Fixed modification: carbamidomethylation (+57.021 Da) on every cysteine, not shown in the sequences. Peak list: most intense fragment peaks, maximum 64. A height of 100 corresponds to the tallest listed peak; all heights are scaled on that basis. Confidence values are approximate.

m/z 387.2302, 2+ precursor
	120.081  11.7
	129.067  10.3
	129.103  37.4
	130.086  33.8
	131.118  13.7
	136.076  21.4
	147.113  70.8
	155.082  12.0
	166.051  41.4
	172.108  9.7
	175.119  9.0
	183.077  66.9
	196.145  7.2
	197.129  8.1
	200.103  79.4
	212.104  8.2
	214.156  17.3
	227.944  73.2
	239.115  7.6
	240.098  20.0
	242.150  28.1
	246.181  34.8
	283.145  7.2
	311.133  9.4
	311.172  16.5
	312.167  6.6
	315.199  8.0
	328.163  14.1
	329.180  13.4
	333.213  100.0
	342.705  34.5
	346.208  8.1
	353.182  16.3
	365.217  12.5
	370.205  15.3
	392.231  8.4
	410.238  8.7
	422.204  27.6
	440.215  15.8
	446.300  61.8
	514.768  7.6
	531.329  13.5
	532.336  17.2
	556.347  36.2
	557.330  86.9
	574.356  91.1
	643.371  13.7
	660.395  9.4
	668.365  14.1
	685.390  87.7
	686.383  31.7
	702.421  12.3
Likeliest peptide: AQQLSVK
Match probability: 99%
Molecular formula: C33H60N10O11; Monoisotopic mass: 772.4443 Da; Precursor error: +2.0 ppm; Measured neutral mass: 772.446 Da; Order taken from the database: none
Explained peaks:
mz,ion
129.103,y(1)-H2O
130.086,y(1)-NH3
147.113,y(1)
172.108,a(2)
183.077,b(2)-NH3
200.103,b(2)
214.156,int(QL-CO)
242.150,int(QL)
246.181,y(2)
311.133,b(3)-NH3
311.172,int(QLS-H2O)
315.199,y(3)-H2O
328.163,b(3)
329.180,int(QLS)
333.213,y(3)
342.705,y(6)-H2O(2+)
446.300,y(4)
556.347,y(5)-H2O
557.330,y(5)-NH3
574.356,y(5)
685.390,y(6)-NH3
702.421,y(6)

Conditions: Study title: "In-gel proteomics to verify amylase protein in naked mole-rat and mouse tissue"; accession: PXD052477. Organisms in this study: Mus musculus and Heterocephalus glaber. Proteins were cut into peptides with trypsin. Acquisition: HCD on Orbitrap Exploris 480.